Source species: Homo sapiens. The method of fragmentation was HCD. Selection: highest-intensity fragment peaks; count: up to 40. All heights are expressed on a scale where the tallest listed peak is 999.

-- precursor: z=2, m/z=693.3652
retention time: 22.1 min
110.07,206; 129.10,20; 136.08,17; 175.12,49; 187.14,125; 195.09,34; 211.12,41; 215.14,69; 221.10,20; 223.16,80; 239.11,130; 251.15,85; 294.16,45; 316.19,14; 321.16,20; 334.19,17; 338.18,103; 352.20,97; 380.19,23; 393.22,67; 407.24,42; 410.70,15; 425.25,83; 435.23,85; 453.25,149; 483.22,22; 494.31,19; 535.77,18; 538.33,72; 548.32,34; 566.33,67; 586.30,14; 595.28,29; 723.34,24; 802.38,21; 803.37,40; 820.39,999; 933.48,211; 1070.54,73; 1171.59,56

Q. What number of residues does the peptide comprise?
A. 12 residues.

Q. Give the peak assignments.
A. 110.07: Imm-H, 136.08: Imm-Y, 175.12: y1, 187.14: a2, 211.12: internal TH-CO, 215.14: b2, 221.10: internal TH-H2O, 223.16: internal HL-CO, 239.11: internal TH, 251.15: internal HL, 316.19: b3, 321.16: y2-NH3, 334.19: internal LTH-H2O, 338.18: y2, 352.20: internal LTH, 410.70: y7++, 425.25: a4, 435.23: b4-H2O, 453.25: b4, 483.22: internal PQGAE, 535.77: y9++, 538.33: a5, 548.32: b5-H2O, 566.33: b5, 586.30: y10++, 595.28: y5, 723.34: y6, 802.38: y7-H2O, 803.37: y7-NH3, 820.39: y7, 933.48: y8, 1070.54: y9, 1171.59: y10

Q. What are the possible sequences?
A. TLTHLPQGAEYR
Chance of being right: 0.99

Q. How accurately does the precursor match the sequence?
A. m/z calculated: 693.3622. Resulting error: +4.3 ppm.